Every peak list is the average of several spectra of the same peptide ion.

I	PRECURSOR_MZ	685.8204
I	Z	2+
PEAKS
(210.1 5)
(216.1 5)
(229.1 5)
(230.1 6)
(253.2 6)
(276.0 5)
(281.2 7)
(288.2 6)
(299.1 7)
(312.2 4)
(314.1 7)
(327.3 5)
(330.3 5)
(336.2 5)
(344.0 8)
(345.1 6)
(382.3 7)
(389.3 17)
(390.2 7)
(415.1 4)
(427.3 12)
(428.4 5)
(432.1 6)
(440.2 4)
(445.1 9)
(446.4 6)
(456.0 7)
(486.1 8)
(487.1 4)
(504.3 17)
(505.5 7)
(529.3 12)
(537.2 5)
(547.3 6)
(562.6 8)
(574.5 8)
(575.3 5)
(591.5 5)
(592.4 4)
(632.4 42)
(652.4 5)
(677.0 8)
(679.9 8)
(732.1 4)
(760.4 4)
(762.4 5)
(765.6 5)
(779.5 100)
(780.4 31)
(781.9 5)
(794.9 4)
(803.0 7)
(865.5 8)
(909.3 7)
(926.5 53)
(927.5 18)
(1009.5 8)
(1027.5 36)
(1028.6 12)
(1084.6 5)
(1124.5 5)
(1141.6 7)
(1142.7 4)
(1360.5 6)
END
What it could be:
1. DGGNTFFQDTIR: secure, 99%
Modifications: none | Chemical formula: C59H87N17O21 | Monoisotopic mass: 1369.6262 Da | Intensity explained: 62% | Backbone bonds with an ion: 8 of 11 | From protein: 6-phosphogluconate dehydrogenase, decarboxylating (gnd, P00350)
Explained peaks:
230.1	b3
288.2	y2
344.0	b4
389.3	y3
427.3	b5-H2O
445.1	b5
504.3	y4
505.5	y4 isotope
562.6	y9-H2O++
632.4	y5
762.4	y6-NH3
779.5	y6
780.4	y6 isotope
926.5	y7
927.5	y7 isotope
1009.5	y8-H2O
1027.5	y8
1028.6	y8 isotope
1124.5	y9-NH3
1141.6	y9
1142.7	y9 isotope

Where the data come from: The biological source of the sample is Escherichia coli. The peptide ions were fragmented by HCD. Fragment tolerance: 0.5 m/z.